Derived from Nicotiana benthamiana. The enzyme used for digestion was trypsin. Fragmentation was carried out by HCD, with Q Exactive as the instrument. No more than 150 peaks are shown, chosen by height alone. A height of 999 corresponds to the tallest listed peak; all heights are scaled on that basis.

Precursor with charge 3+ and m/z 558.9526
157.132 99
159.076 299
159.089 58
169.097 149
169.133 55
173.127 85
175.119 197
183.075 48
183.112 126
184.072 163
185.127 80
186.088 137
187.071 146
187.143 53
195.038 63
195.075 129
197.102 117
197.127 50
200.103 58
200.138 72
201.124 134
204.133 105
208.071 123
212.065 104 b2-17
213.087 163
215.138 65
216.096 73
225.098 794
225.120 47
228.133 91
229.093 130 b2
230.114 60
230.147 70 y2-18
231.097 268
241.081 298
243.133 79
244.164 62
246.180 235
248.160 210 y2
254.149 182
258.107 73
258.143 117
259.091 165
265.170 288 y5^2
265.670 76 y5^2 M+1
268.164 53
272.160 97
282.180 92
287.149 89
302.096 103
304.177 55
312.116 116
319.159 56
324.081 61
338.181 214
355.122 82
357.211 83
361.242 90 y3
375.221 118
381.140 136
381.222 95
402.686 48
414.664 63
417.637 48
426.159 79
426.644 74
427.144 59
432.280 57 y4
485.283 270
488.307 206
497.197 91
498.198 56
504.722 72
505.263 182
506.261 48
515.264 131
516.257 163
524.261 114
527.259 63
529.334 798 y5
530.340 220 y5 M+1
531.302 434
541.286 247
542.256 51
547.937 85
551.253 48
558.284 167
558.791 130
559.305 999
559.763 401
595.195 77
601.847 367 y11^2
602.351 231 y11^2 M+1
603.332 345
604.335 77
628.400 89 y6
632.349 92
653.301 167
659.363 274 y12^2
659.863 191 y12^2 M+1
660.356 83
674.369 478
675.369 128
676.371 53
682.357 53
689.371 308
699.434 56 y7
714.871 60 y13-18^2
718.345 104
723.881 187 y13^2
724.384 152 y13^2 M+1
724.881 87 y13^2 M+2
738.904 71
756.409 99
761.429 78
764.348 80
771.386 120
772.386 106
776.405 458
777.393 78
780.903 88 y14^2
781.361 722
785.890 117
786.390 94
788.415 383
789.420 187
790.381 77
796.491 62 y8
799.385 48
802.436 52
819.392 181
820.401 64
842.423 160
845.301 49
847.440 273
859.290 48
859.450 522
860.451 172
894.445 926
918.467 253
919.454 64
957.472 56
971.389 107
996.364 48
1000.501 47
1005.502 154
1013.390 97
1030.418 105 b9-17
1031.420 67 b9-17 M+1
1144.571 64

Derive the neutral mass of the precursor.
Subtract 1.00728 from the m/z and multiply the result by 3: 1673.836 Da.

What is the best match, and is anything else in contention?
1. NNEDYRSPAVPALTK (99%)
Another precursor seems to contribute: SHIQEYWR/2 at m/z 559.77, with 175.119 = y1, 225.098 = b2, 338.181 = b3, 524.261 = y3, 653.301 = y4, 781.361 = y5, 894.445 = y6